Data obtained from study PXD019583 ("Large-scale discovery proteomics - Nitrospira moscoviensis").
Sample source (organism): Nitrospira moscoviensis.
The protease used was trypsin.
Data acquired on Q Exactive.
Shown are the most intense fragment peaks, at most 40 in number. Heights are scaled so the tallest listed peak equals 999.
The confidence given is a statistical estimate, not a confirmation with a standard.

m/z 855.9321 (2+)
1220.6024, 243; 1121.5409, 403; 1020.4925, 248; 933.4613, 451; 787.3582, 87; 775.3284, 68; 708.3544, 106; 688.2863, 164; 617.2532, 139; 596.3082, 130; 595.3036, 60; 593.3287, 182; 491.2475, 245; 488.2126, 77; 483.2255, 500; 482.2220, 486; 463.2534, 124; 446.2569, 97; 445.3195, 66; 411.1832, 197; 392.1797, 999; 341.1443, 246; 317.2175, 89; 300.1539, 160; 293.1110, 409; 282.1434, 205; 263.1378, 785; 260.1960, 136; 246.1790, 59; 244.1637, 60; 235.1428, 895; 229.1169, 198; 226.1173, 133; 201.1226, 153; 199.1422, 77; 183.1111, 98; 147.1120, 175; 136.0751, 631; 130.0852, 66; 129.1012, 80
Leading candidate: VYEVVTSPQDFEAVK, probability 0.99
Elemental formula: C78H119N17O26; Error: -0.9 ppm; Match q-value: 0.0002; Protein match: Probable transcriptional regulatory protein NITMOv2_0348 (NITMOv2_0348, A0A0K2G732); Neutral mass: 1709.850 Da; Order not shown by the fragments: V1-Y2, P8-Q9
What each peak is: 129.1012 [y1-H2O], 130.0852 [y1-NH3], 136.0751 [Imm-Y], 147.1120 [y1], 183.1111 [int(VT-H2O)], 199.1422 [int(VV)], 201.1226 [int(VT)], 226.1173 [int(PQ)], 229.1169 [int(EV)], 235.1428 [a2], 246.1790 [y2], 263.1378 [b2], 282.1434 [int(EAV-H2O)], 293.1110 [int(YE)], 300.1539 [int(EAV)], 317.2175 [y3], 341.1443 [int(PQD)], 392.1797 [b3], 446.2569 [y4], 463.2534 [a4], 488.2126 [int(PQDF)], 491.2475 [b4], 593.3287 [y5], 617.2532 [int(PQDFE)], 688.2863 [int(PQDFEA)], 708.3544 [y6], 933.4613 [y8], 1020.4925 [y9], 1121.5409 [y10], 1220.6024 [y11]